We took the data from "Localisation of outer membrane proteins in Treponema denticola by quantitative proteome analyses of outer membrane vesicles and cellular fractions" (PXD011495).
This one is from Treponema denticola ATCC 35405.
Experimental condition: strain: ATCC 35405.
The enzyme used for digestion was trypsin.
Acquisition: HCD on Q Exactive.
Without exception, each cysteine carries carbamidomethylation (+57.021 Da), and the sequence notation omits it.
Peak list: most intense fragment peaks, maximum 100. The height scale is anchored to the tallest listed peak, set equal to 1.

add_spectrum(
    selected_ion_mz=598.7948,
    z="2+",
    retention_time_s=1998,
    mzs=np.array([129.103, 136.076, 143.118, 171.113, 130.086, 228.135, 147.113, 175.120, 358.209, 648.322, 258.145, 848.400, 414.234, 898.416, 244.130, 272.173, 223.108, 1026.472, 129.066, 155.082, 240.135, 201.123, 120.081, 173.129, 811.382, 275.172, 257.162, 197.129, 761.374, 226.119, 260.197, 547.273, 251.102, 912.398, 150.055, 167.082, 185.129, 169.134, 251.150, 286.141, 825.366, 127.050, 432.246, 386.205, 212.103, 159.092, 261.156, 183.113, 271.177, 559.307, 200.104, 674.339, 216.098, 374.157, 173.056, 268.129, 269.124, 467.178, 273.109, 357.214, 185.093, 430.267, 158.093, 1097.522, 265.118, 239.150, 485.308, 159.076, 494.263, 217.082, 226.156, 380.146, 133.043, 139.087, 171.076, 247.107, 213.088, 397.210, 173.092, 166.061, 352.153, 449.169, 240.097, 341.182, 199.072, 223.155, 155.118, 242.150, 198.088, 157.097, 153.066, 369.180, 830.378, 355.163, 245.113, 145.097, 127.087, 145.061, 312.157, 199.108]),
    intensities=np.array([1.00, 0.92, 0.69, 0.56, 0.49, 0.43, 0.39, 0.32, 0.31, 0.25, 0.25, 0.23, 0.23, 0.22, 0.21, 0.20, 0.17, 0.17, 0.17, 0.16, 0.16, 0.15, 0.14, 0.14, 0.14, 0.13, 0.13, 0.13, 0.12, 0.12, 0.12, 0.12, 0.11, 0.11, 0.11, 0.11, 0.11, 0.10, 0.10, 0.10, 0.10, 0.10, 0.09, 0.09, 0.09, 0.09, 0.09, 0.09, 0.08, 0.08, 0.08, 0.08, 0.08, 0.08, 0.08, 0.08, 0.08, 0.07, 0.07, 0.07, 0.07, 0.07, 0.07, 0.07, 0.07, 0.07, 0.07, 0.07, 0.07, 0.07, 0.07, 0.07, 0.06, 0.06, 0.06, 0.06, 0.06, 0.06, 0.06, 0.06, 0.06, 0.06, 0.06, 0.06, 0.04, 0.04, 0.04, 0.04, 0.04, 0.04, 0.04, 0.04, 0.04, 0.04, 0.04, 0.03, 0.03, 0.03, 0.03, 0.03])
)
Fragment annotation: no assignments
Leading candidate: none found
Neutral mass: 1195.575 Da